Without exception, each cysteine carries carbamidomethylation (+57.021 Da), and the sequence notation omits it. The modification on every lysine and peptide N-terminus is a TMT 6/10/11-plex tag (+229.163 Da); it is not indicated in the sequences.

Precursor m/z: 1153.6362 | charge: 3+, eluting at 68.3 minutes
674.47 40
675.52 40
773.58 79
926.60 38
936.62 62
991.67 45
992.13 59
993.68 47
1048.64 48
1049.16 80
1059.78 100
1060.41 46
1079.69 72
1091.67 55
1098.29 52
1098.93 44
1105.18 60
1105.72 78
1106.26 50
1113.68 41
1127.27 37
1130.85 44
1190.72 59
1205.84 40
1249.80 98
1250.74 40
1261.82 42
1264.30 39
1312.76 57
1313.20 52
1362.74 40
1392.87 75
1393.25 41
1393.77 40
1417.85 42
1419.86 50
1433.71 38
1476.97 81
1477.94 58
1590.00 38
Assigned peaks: 674.47 is b4, 675.52 is y4, 773.58 is b5, 936.62 is b6, 991.67 is b16(2+), 993.68 is b7, 1049.16 is b17(2+), 1079.69 is y7, 1105.72 is b18(2+), 1190.72 is b20(2+), 1205.84 is b9, 1249.80 is y9, 1250.74 is y9+i, 1264.30 is b21(2+), 1362.74 is y10, 1392.87 is b23(2+), 1417.85 is b11, 1477.94 is y11
Peptide matches:
1. MITVVYGPDLVNISHLN(deam)LVAFQEEVAK (prob. 0.40)
2. MITVVYGPDLVN(deam)ISHLNLVAFQEEVAK (prob. 0.35)
3. other (prob. 0.25)
The peaks do not settle the modification site.

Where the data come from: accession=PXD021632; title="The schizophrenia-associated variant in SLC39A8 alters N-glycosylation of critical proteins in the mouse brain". Taxonomy: Mus musculus. Recorded for this sample: material: cerebral cortex; time: adult; extract: N-glycopeptides (HILIC and multi-lectin enrichment, PNGase F deglycosylated); fraction: 14. Proteins were cut into peptides with trypsin. Instrument and fragmentation method: Orbitrap Fusion Lumos, CID. Low-resolution MS/MS; allow 0.5 m/z on fragment masses.